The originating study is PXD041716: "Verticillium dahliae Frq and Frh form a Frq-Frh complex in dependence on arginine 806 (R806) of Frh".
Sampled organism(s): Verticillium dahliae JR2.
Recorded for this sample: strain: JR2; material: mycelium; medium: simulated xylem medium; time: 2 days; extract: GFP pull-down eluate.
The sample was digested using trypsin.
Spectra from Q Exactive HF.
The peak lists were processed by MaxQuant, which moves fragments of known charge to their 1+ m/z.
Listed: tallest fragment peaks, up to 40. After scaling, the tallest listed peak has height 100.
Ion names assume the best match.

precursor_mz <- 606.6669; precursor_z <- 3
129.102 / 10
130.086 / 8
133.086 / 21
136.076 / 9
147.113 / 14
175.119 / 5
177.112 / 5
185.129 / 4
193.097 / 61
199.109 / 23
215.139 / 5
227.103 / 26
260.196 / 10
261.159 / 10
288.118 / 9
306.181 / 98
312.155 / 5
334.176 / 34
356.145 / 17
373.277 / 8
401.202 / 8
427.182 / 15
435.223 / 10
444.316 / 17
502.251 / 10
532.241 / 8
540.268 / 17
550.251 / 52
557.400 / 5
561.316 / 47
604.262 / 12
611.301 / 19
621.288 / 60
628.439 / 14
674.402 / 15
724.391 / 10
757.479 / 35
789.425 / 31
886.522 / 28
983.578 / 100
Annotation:
- y1, 147.113
- y2, 260.196
- y3, 373.277
- y4, 444.316
- y5, 557.400
- y6, 628.439
- y7, 757.479
- y8, 886.522
- y9, 983.578
- b2, 334.176
- b3, 435.223
- b4, 550.251
- b5, 621.288
- y1-H2O, 129.102
- y1-NH3, 130.086
- b4-H2O, 532.241
- a1, 193.097
- a2, 306.181
- AI internal, 185.129
- TP internal, 199.109
- IT internal, 215.139
- PE internal, 227.103
- TDA internal, 288.118
- PEE internal, 356.145
- ITDA internal, 401.202
- PEEA internal, 427.182
- PEEAI internal, 540.268
- PEEAIA internal, 611.301
- immonium Y, 136.076
Sequence: (cam)-YITDAITPEEAIALLK, probability 0.75; else none of these, probability 0.25
Observed mass: 1816.979 Da